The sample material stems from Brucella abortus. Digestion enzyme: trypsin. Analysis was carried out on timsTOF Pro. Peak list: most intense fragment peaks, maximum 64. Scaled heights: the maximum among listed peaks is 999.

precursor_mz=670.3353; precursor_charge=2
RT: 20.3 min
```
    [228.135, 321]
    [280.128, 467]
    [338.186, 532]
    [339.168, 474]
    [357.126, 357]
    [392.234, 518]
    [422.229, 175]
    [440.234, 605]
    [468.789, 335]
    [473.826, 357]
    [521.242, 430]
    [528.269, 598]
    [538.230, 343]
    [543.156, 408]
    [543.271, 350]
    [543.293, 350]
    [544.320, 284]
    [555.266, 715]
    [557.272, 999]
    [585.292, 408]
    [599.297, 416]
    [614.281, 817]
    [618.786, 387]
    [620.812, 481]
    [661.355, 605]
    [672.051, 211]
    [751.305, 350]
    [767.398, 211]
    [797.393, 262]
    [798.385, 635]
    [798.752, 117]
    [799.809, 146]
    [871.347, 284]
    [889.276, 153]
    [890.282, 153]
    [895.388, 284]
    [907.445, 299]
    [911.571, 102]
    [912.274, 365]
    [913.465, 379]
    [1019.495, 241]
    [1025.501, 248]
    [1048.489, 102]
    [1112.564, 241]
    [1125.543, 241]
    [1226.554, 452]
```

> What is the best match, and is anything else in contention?
LNSIDEIDQHR
Confidence: 0.99
Also possible: none found

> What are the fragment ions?
b2 228.14, y3-H2O 422.23, y3 440.23, y4-NH3 538.23, b5 543.27, y4 555.27, b7-H2O 767.40, y6 797.39, y7-NH3 895.39, y8 1025.50, y10 1226.55

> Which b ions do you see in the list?
b2 and b5.

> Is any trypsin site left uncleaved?
None present.